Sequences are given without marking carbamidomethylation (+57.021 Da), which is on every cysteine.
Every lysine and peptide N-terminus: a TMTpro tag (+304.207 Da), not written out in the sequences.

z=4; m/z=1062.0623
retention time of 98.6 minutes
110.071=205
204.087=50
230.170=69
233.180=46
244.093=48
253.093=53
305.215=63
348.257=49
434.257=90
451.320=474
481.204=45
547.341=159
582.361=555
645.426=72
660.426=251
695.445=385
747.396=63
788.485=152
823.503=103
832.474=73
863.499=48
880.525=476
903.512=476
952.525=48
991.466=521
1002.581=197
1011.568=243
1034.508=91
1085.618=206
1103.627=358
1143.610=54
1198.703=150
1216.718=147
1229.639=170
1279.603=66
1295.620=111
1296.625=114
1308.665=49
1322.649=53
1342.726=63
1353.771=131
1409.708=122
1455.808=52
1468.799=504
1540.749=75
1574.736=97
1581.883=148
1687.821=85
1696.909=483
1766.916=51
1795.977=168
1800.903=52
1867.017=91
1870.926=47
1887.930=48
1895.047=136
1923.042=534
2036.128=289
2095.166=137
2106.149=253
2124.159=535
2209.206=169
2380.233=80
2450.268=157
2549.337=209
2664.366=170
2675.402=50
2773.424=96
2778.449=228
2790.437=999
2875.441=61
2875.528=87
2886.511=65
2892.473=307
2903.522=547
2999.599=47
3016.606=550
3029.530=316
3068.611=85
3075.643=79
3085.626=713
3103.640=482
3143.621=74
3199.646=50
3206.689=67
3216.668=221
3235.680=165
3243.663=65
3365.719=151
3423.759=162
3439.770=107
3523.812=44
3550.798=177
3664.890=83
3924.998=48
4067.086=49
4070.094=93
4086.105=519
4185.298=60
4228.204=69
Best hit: EIIQDVTLHDLDVANARPQGGQDILSMMGQLMK, 99%
Modifications: only the fixed ones
Monoisotopic mass: 4244.2253 Da
Error: -1.2 ppm
Share of listed intensity explained: 67%
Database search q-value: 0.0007
Protein: RuvB-like 1 (Ruvbl1, P60123)
Position in protein: 233-265
Species: Rattus norvegicus
Residues whose order the peaks leave open: N15-Q22
Interpreted peaks: 110.07 is imm H | 244.09 is internal QD | 253.09 is internal HD | 305.22 is intact tag | 434.26 is b1 | 451.32 is y1 | 481.20 is internal HDLD | 547.34 is b2 | 582.36 is y2 | 660.43 is b3 | 695.45 is y3 | 788.49 is b4 | 823.50 is y4 | 863.50 is y5-NH3 | 880.53 is y5 | 903.51 is b5 | 1002.58 is b6 | 1011.57 is y6 | 1085.62 is b7-H2O | 1103.63 is b7 | 1198.70 is b8-H2O | 1216.72 is b8 | 1229.64 is y8 | 1342.73 is y9 | 1353.77 is b9 | 1455.81 is y10 | 1468.80 is b10 | 1581.88 is b11 | 1696.91 is b12 | 1795.98 is b13 | 1867.02 is b14 | 2450.27 is y20 | 2549.34 is y21 | 2664.37 is y22 | 2675.40 is b22 | 2773.42 is b23-NH3 | 2790.44 is b23 | 2875.44 is y24-NH3 | 2875.53 is a24 | 2886.51 is b24-NH3 | 2892.47 is y24 | 2903.52 is b24 | 2999.60 is b25-NH3 | 3016.61 is b25 | 3029.53 is y25 | 3075.64 is a26 | 3085.63 is b26-H2O | 3103.64 is b26 | 3216.67 is b27-H2O | 3243.66 is y27 | 3365.72 is b28 | 3439.77 is y29-H2O | 3550.80 is b30

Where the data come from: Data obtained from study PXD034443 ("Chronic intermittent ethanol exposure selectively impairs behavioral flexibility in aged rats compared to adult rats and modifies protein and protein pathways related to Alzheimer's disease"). Sampled organism(s): Rattus norvegicus. Recorded for this sample: material: hippocampus; time: aged (70 weeks old at start); tmt mix: ethanol gavage and water gavage rats; fraction: 8. Protein digestion was performed with trypsin. The mass spectrometer was Q Exactive HF.